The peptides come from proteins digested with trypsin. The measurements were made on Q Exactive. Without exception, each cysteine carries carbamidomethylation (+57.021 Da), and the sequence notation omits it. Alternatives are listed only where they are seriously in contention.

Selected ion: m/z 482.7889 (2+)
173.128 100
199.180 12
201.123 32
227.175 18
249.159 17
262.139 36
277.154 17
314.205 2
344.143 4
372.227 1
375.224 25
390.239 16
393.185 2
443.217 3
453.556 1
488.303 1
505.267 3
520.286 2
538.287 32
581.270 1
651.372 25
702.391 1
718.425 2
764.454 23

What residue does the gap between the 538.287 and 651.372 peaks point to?
For a gap of 113.085, the match is leucine or isoleucine (L/I), with residue mass 113.084.

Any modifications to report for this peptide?
No modification to report.

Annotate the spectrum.
a2: 173.128
int(LI-CO): 199.180
b2: 201.123
int(LI): 227.175
int(LY-CO): 249.159
y2: 262.139
int(LY): 277.154
b3: 314.205
y3: 375.224
int(ILY): 390.239
int(LYLD): 505.267
y4: 538.287
y5: 651.372
y6: 764.454

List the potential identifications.
SLILYLDK
Match confidence: near certain, 99%
Alternative assignments: nothing close

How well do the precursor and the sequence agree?
We calculate m/z 482.7893, so the error is -0.9 ppm.

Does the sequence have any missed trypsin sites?
No missed cleavages.